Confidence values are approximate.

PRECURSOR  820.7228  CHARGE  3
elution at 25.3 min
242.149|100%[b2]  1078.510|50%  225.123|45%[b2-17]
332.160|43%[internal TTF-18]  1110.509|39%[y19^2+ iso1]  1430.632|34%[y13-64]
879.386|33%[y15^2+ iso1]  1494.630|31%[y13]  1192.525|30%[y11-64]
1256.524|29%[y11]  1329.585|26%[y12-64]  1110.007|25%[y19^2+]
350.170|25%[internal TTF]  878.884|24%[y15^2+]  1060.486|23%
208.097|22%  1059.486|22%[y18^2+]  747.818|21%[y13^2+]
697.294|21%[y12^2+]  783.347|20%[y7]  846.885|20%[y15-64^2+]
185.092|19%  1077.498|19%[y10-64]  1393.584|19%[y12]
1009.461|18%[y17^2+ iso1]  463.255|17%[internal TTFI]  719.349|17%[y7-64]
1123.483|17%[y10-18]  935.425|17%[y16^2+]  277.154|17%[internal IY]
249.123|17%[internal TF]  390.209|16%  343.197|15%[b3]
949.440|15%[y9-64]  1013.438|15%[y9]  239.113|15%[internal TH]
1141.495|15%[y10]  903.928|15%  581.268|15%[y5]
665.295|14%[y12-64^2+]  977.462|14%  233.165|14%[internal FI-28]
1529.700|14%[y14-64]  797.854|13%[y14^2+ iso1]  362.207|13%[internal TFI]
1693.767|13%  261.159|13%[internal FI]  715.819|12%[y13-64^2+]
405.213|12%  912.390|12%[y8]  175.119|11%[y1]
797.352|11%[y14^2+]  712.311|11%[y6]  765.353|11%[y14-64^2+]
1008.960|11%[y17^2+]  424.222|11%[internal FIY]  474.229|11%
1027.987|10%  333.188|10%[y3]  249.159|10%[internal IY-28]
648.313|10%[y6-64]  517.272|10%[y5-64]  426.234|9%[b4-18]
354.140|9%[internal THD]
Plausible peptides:
- LQTTFIYVTHDQTEAMTM(+15.99)GTR 0.95
PTMs: oxidation on M18 | Formula: C105H166N28O36S2 | Theoretical neutral mass: 2459.1461 Da | Backbone bonds with an ion: 17 of 20 | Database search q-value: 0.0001 | Protein: Maltodextrin import ATP-binding protein MsmX (msmX, L7VTH6) | Position in protein: 184-204 | Organism: Thermoclostridium stercorarium | Observed mass: 2459.147 Da

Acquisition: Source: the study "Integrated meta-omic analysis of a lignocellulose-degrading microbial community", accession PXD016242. Sample details: organism: SEM1b microbial consortium (Ruminiclostridium thermocellum, Coprothermobacter proteolyticus, Methanothermobacter thermautotrophicus and others); material: cells from culture; medium: spruce cellulose medium; time: 13 h. The enzyme used for digestion was trypsin. MS2 spectra: HCD, acquired on Q Exactive.